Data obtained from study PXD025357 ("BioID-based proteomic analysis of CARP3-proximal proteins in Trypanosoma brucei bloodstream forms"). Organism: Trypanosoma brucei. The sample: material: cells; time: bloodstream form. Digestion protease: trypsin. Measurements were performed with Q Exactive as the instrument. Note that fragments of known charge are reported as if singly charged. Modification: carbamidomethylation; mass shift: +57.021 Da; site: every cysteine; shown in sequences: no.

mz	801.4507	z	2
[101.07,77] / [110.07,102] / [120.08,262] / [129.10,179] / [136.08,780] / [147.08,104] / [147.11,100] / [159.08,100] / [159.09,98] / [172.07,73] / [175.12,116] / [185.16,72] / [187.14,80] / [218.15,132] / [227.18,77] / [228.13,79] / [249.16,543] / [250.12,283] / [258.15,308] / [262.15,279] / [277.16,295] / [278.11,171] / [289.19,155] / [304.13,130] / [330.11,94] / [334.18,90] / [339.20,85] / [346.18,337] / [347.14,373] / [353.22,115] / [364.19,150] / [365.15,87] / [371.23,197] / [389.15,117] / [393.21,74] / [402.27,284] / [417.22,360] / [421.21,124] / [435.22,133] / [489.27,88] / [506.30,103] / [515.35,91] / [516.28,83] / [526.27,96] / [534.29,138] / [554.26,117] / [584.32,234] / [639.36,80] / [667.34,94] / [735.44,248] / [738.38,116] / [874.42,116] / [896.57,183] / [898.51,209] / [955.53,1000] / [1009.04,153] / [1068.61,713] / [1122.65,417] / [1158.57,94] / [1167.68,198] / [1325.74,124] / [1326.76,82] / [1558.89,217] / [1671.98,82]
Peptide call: LYSAVIGYGYILAAK
Estimated confidence: confident
Lower-ranked matches: -
Mods: none
Molecular formula: C78H120N16O20
Intensity explained: 60%
Backbone bonds with an ion: 12 of 14
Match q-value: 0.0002
Source protein: Uncharacterized protein (Tb10.389.0720, Q388W4)
Protein positions: 586-600
Taxon: Trypanosoma brucei
Annotated peaks:
129.10,y1-H2O
136.08,imm. Y
147.11,y1
218.15,y2
227.18,internal-IL
249.16,a2
258.15,internal-SAV
277.16,b2
278.11,internal-GYG
289.19,y3
334.18,internal-IGY
346.18,b3-H2O
364.19,b3
371.23,internal-SAVI
402.27,y4
417.22,b4-H2O
421.21,internal-YSAV
435.22,b4
506.30,a5
515.35,y5
516.28,b5-H2O
534.29,b5
735.44,y7
898.51,y8
955.53,y9
1068.61,y10
1167.68,y11
1325.74,y13